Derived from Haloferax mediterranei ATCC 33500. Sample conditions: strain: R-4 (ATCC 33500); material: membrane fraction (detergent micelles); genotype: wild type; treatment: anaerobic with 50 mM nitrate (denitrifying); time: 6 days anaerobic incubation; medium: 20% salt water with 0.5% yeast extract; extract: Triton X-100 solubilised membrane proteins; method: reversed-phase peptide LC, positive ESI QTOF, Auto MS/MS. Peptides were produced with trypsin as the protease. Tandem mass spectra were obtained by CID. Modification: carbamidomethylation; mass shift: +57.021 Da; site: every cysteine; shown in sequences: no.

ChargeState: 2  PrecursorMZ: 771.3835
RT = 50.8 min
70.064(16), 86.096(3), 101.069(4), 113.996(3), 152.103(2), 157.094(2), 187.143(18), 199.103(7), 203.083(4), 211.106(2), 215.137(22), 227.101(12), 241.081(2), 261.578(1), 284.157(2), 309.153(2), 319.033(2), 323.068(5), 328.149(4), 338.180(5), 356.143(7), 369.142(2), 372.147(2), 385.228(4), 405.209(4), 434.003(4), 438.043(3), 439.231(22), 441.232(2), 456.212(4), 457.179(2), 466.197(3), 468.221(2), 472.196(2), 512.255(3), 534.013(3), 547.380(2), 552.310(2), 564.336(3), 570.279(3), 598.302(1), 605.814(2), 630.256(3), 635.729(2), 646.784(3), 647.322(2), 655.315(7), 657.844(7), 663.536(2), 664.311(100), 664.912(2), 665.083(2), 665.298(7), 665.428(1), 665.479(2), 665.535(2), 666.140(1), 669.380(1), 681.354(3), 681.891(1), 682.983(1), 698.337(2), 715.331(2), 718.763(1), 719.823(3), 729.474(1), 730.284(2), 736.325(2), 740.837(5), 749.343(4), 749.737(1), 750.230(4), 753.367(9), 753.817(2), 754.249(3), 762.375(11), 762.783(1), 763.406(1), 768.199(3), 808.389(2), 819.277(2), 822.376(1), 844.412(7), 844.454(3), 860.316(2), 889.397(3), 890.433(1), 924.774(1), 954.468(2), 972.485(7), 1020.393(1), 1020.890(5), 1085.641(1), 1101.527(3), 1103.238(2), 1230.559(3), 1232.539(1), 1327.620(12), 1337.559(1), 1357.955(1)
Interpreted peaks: 338.180 (y2 +YR) | 439.231 (y3 +T) | 552.310 (y4 +I) | 681.354 (y5 +E) | 844.412 (y6 +Y) | 972.485 (y7 +Q) | 1101.527 (y8 +E) | 1230.559 (y9 +E) | 1327.620 (y10 +P) | 664.311 (y10^2+) | 215.137 (b2 +LT) | 441.232 (b4 +PE) | 570.279 (b5 +E) | 698.337 (b6 +Q) | 954.468 (y7-H2O) | 655.315 (y10-H2O^2+) | 187.143 (a2) | 762.375 (parent-H2O^2+) | 227.101 (int(PE)) | 328.149 (int(TPE)) | 356.143 (int(PEE)) | 70.064 (imm P) | 86.096 (imm L/I) | 101.069 (imm Q)
Suggested sequence: LTPEEQYEITYR
Assignment confidence: highly likely, 90%
Mods: none
Formula: C69H104N16O24
Calculated mass: 1540.7409 Da
Precursor error: +7.5 ppm
Intensity explained: 59%
Cleavages seen: 9 of 11
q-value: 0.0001
Precursor neutral mass: 1540.752 Da